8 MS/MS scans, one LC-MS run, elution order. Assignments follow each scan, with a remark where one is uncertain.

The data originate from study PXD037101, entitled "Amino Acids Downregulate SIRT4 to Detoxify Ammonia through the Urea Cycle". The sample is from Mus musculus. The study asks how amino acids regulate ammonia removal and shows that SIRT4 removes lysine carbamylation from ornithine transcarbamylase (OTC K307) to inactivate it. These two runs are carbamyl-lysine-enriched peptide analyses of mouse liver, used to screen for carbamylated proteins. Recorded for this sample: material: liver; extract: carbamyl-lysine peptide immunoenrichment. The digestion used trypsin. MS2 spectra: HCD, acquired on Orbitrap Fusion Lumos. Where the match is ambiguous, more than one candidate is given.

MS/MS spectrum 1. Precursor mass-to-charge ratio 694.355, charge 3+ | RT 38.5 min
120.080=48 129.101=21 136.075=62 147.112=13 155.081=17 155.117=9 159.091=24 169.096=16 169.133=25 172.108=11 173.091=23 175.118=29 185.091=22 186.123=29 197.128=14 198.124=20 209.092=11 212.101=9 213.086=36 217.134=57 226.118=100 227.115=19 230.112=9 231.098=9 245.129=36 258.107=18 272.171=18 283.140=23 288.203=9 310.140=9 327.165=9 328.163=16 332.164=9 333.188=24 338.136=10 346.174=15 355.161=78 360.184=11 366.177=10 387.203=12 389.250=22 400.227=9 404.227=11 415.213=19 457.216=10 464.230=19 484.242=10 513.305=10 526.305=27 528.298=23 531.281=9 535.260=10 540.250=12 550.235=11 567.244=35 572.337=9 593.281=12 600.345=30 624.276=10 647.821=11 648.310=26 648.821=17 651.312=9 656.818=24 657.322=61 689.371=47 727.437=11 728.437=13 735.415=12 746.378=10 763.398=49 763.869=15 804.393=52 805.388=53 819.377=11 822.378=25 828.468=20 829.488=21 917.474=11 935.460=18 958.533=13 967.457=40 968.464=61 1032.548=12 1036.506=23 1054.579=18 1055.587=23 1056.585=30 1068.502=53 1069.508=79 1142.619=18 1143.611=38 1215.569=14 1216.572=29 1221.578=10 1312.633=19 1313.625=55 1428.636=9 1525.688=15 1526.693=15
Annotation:
y1 +K 147.112
y2 +W 333.188
y3 +M 464.230
y4 +E 593.281
y6 +QT 822.378
y7 +L 935.460
y8 +T 1036.506
y10 +GQ 1221.578
b3 +FAK(cam) 404.227
b5 +PV 600.345
b6 +Y 763.398
b8 +PG 917.474
y1-H2O 129.101
y11-NH3++ 651.312
b3-NH3 387.203
b6-NH3 746.378
a6 735.415
Imm-F 120.080
Imm-Y 136.075
Imm-W 159.091
Possible peptides:
#1 FAK(cam)PVYPGQTLQTEMWK (65%)
#2 (cam)-FAKPVYPGQTLQTEMWK (10%)
Positional isomers that this scan does not fully resolve.

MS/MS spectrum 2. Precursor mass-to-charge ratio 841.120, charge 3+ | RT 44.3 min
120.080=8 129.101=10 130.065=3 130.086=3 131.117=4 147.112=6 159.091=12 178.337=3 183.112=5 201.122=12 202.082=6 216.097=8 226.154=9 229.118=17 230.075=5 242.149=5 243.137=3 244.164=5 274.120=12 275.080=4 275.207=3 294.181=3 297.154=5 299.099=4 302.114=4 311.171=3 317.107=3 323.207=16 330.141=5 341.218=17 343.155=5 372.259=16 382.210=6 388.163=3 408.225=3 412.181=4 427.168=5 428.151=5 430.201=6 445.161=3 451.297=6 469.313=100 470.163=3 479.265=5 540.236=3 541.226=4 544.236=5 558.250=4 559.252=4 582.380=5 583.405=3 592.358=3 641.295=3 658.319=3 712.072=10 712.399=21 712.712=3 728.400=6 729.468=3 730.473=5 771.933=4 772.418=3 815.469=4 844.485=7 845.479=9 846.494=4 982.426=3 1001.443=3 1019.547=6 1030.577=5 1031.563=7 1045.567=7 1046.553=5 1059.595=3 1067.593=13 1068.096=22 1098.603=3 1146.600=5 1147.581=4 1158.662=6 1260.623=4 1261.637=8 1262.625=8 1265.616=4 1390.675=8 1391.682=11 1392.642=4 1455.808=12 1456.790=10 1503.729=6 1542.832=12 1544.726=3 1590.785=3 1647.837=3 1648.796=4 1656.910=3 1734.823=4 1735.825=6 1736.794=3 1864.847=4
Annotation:
y1 +K 147.112
y7 815.469
y9 +TE 1045.567
y13 1455.808
y13++ 728.400
y14 +S 1542.832
y14++ 771.933
y20++ 1067.593
b2 +LC(cam) 274.120
b3 +N 388.163
y1-H2O 129.101
y1-NH3 130.086
y20++ 13C 1068.096
Possible peptides:
#1 LC(cam)NPPVNAISPTVITEVRN(deam)GLQK (75%)
#2 LC(cam)NPPVNAISPTVITEVRNGLQ(deam)K (10%)
Positional isomers that this scan does not fully resolve.

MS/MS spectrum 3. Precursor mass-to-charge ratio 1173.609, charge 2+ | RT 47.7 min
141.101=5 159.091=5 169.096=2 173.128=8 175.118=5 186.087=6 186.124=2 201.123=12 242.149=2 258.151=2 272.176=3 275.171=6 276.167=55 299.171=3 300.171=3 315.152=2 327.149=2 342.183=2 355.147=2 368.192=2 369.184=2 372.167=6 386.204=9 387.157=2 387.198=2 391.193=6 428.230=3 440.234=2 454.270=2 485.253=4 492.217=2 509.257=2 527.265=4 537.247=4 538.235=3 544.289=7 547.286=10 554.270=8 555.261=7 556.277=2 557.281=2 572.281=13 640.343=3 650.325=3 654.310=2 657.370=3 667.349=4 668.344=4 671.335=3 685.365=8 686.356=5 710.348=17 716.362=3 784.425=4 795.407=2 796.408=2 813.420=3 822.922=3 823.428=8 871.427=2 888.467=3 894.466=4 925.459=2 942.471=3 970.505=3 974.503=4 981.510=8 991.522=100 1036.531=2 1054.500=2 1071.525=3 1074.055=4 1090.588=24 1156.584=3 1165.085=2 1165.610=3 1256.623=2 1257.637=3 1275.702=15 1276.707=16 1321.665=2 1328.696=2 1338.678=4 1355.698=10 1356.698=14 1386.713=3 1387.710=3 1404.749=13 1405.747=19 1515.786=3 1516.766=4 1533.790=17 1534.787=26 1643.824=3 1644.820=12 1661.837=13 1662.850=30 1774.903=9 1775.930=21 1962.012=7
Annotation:
y1 +R 175.118
y2 +T 276.167
y3 +D 391.193
y5 +GV 547.286
y6 +Y 710.348
y7 +I 823.428
y8 +A 894.466
y9 +P 991.522
y10 +V 1090.588
y11 +K(cam) 1275.702
y12 +E 1404.749
y13 +E 1533.790
y14 +Q 1661.837
b2 +SL 201.123
b4 +GQ 386.204
b5 +W 572.281
b6 +L 685.365
b7 +Q 813.420
b8 +E 942.471
b9 +E 1071.525
b10 +K(cam) 1256.623
b11 +V 1355.698
y9-NH3 974.503
y12-NH3 1387.710
y13-H2O 1515.786
y13-NH3 1516.766
y14-H2O 1643.824
y14-NH3 1644.820
y14-NH3++ 822.922
y17-NH3++ 1036.531
b4-H2O 368.192
b5-H2O 554.270
b5-NH3 555.261
b6-H2O 667.349
b6-NH3 668.344
b7-H2O 795.407
b7-NH3 796.408
b11-NH3 1338.678
a2 173.128
a5 544.289
a6 657.370
p-NH3++ 1165.085
internal PA-CO 141.101
internal PA 169.096
internal GQ 186.087
internal LQ 242.149
internal WL-CO 272.176
internal LGQ 299.171
internal WL 300.171
internal GQW 372.167
internal QWL 428.230
internal LGQW 485.253
Imm-W 159.091
b10 13C 1257.637
y11 13C 1276.707
b11 13C 1356.698
y12 13C 1405.747
y13 13C 1534.787
Possible peptides:
#1 SLGQWLQEEK(cam)VPAIYGVDTR (90%)
Elemental formula: C105H164N28O33; Calculated monoisotopic mass: 2345.2016 Da; Bonds covered: 16 of 19; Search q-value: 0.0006

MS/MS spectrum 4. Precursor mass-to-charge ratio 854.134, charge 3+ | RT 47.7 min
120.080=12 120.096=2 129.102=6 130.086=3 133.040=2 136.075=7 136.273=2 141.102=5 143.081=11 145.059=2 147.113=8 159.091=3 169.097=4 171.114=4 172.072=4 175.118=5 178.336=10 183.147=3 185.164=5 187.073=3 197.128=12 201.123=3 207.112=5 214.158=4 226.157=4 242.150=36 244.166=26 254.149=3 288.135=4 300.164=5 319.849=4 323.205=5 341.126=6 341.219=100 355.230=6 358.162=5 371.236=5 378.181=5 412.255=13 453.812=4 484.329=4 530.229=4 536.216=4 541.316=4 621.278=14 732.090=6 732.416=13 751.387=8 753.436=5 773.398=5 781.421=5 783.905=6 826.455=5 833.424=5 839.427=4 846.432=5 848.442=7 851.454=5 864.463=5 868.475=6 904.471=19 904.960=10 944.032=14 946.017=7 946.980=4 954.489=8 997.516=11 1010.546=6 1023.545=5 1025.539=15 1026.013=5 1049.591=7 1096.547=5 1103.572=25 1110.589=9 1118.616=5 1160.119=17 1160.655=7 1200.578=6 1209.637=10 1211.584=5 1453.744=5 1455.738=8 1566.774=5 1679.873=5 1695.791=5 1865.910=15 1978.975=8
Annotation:
y1 +K 147.113
y2 +P 244.166
y3 +P 341.219
y3++ 171.114
y4 +A 412.255
y7 +IEV 753.436
y8 +D 868.475
y9 +E 997.516
y10 +I 1110.589
y16++ 946.017
y17++ +E 1010.546
y18++ +W 1103.572
y19++ +L 1160.119
y20++ +V 1209.637
b2 +AA 143.081
b3 +V 242.150
b4 +L 355.230
b5 +W 541.316
b15++ 904.471
b17++ +IE 1025.539
y1-H2O 129.102
y1-NH3 130.086
y3-H2O 323.205
y8-NH3 851.454
a3 214.158
p-NH3+++ 848.442
internal AP-CO 141.102
internal AP 169.097
internal IED 358.162
Imm-F 120.080
Imm-W 159.091
Possible peptides:
#1 AAVLWELHK(cam)PFTIEDIEVAPPK (65%)
#2 AAVLWELH(cam)KPFTIEDIEVAPPK (10%)
Positional isomers that this scan does not fully resolve.

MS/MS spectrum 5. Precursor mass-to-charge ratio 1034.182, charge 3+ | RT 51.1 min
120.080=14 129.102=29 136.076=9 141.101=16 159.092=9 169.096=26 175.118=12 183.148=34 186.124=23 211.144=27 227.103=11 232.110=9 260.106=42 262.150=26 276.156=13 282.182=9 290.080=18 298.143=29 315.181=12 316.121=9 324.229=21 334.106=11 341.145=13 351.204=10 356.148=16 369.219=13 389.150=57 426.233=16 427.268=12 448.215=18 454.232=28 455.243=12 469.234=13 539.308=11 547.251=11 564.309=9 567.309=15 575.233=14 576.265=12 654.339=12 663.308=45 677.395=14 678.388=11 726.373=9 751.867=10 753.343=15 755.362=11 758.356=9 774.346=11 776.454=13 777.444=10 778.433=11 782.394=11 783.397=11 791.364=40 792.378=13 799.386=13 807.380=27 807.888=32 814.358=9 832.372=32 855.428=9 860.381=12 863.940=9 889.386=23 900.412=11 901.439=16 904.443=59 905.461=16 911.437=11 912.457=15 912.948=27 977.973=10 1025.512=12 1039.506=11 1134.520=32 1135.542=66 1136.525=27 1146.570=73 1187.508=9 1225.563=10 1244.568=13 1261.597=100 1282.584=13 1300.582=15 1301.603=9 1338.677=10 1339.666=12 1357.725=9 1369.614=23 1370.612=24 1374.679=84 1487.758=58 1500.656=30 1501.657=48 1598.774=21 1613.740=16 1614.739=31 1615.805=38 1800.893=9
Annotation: no ion series assigned
Possible peptides: none found

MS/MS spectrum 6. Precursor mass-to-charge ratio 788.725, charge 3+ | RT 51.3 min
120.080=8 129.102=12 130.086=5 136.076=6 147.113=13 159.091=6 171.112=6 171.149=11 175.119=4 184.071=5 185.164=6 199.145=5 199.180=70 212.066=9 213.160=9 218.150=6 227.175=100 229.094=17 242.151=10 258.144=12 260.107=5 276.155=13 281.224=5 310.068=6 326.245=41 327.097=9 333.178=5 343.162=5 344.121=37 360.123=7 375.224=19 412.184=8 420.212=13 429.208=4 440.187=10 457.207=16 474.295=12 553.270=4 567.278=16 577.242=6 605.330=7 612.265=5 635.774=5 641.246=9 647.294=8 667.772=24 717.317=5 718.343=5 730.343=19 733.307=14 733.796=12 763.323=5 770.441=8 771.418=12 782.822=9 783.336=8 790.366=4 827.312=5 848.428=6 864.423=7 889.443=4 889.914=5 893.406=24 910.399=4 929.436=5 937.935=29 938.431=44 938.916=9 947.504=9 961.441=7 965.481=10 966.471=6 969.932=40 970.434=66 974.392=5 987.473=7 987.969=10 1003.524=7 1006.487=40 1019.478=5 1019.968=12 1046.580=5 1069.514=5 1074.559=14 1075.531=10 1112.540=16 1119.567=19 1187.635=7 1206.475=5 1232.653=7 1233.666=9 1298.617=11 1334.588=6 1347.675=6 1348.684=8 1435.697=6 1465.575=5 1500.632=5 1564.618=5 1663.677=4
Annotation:
y1 +K 147.113
y2 +E 276.155
y3 +V 375.224
y4 +V 474.295
y5 +M 605.330
y7 +MQ 864.423
y8 +T 965.481
y9 +F 1112.540
y10 +W 1298.617
y11 +H 1435.697
y11++ 718.343
y13++ +GS 790.366
y16++ +PM(ox)D 969.932
y17++ +V 1019.478
b2 +LL 227.175
b3 +V 326.245
y1-H2O 129.102
y1-NH3 130.086
y2-H2O 258.144
y16-CH4SO++ 937.935
a2 199.180
internal PM(ox)D 360.123
Imm-F 120.080
Imm-W 159.091
y16-CH4SO++ 13C 938.431
y16++ 13C 970.434
Possible peptides:
#1 LLVVPM(ox)DGSHWFTMQMVVEK isolated at M+1 (75%)
#2 LLVVP(ox)MDGSHWFTMQMVVEK isolated at M+1 (25%)
Positional isomers that this scan does not fully resolve.

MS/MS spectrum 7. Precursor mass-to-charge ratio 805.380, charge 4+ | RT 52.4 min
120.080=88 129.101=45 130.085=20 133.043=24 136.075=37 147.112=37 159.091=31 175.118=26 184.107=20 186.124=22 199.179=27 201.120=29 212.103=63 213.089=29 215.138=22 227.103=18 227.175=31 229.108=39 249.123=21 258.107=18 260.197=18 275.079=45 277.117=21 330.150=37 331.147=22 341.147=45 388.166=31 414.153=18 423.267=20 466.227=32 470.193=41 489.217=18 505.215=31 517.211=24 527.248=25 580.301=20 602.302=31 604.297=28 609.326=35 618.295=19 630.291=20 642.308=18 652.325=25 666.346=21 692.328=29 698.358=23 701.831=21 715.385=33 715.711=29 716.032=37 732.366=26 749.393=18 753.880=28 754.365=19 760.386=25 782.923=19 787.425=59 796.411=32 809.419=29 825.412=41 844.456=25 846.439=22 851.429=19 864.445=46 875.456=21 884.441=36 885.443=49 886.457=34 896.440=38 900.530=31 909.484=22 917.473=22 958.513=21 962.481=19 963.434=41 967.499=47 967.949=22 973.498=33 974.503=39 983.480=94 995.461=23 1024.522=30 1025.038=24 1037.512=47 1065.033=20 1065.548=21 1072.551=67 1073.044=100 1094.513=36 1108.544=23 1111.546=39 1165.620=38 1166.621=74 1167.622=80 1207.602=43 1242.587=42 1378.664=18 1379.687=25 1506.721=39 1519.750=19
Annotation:
y1 +K 147.112
y2 +L 260.197
y3 +Y 423.267
y6 +SEW 825.412
y7 +A 896.440
y8 +S 983.480
y9 +Q 1111.546
y10 +M 1242.587
b2 +C(cam)N 275.079
b3 +L 388.166
b4 +E 517.211
b5 +I 630.291
b8 +IDH 995.461
b9 +I 1108.544
b10 +V 1207.602
b12 +GN 1378.664
b13 +Q 1506.721
b13++ 753.880
y1-H2O 129.101
y1-NH3 130.085
y9-NH3 1094.513
a1 133.043
internal QPD 341.147
Imm-Y 136.075
Imm-W 159.091
Possible peptides:
#1 C(cam)NLEIIDHIVGNQPDQEMQSASEWYLK isolated at M+1 (98%)
Elemental formula: C139H213N37O47S2; Calculated monoisotopic mass: 3216.4856 Da; Bonds covered: 17 of 26; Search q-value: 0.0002

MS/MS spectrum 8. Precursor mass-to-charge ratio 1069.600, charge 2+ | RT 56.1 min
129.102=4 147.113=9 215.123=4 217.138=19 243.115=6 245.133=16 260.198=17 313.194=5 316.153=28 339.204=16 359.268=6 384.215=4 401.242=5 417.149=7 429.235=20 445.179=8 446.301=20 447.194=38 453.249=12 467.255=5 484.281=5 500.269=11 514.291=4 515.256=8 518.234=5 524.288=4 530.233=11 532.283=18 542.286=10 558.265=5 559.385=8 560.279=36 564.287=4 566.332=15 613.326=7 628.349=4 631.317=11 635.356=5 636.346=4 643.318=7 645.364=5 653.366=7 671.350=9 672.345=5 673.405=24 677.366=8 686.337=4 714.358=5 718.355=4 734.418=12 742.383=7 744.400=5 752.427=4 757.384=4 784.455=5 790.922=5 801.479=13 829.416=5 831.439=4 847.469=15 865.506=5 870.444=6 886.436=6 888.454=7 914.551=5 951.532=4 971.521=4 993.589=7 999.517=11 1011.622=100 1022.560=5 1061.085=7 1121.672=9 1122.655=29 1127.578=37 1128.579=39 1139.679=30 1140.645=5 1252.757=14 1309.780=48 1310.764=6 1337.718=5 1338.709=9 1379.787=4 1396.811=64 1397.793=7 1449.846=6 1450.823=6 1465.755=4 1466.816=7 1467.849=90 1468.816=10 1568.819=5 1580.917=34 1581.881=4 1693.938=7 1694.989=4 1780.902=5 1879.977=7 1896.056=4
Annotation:
y1 +K 147.113
y2 +L 260.198
y3 +V 359.268
y4 +S 446.301
y5 +L 559.385
y7 +QN 801.479
y8 +L 914.551
y9 +P 1011.622
y10 +Q 1139.679
y11 +I 1252.757
y12 +G 1309.780
y13 +S 1396.811
y14 +A 1467.849
y14++ 734.418
y15 +I 1580.917
b4 445.179
b5 +L 558.265
b6 +I 671.350
b7 +A 742.383
b8 +S 829.416
b9 +G 886.436
b10 +I 999.517
b11 +Q 1127.578
b13 +PL 1337.718
b14 +Q 1465.755
y1-H2O 129.102
y7-NH3 784.455
y9-H2O 993.589
y10-H2O 1121.672
y10-NH3 1122.655
y13-NH3 1379.787
y14-H2O 1449.846
y14-NH3 1450.823
b2-H2O 243.115
a10 971.521
p-NH3++ 1061.085
internal IQP 339.204
internal PLQN 453.249
internal PLQNL 566.332
internal PLQNLS 653.366
b11 13C 1128.579
Possible peptides:
#1 M(ox)ISD(-h2o)LIASGIQPLQNLSVLK (40%)
#2 M(ox)IS(-h2o)DLIASGIQPLQNLSVLK (40%)
Positional isomers that this scan does not fully resolve.